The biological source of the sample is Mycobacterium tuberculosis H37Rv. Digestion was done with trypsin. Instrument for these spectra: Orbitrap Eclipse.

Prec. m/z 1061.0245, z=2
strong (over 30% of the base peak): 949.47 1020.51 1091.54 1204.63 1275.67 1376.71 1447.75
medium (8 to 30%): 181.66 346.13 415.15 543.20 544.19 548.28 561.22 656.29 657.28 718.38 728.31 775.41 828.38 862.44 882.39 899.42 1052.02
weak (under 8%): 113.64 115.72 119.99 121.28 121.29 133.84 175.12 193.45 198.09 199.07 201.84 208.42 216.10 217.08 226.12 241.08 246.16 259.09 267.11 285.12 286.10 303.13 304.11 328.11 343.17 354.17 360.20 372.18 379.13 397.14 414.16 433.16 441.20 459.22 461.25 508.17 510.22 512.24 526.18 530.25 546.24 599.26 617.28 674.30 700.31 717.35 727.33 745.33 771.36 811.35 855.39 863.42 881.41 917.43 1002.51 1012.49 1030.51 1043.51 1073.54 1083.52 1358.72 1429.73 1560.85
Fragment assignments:
- y_1, 175.12
- y_2, 246.16
- y_3, 360.20
- y_4, 461.25
- y_5, 548.28
- y_7, 718.38
- y_8, 775.41
- y_9, 862.44
- y_10, 949.47
- y_11, 1020.51
- y_12, 1091.54
- y_13, 1204.63
- y_14, 1275.67
- y_15, 1376.71
- y_16, 1447.75
- y_17, 1560.85
- b_2, 216.10
- b_3, 303.13
- b_5, 561.22
- b_6, 674.30
- b_7, 745.33
- b_9, 917.43
- b_10, 1030.51
- y_3-NH3, 343.17
- y_12-H2O, 1073.54
- y_16-H2O, 1429.73
- b_2-H2O, 198.09
- b_2-NH3, 199.07
- b_3-H2O, 285.12
- b_3-NH3, 286.10
- b_4-H2O, 414.16
- b_4-NH3, 415.15
- b_5-H2O, 543.20
- b_5-NH3, 544.19
- b_6-H2O, 656.29
- b_6-NH3, 657.28
- b_7-H2O, 727.33
- b_7-NH3, 728.31
- b_8-H2O, 828.38
- b_9-H2O, 899.42
- b_10-H2O, 1012.49
- b_11-H2O, 1083.52
- a_10, 1002.51
- precursor-H2O^2+, 1052.02
- internal SE, 217.08
- internal EE-H2O, 241.08
- internal EE, 259.09
- internal SSE, 304.11
- internal SEE-H2O, 328.11
- internal SEE, 346.13
- internal EEL-H2O, 354.17
- internal EEL, 372.18
- internal SSEE, 433.16
Candidate peptides:
* QSSEELATALAASSGGISTNAR, confident, 99%
Monoisotopic mass: 2120.0346 Da | Explained intensity: 84% | From protein: HTH-type transcriptional regulator MmpR5 (mmpR5, I6Y8F7) | Residues: 51-72 | Species: Mycobacterium tuberculosis | Residues the ladder does not order: Q1-S2, G16-I17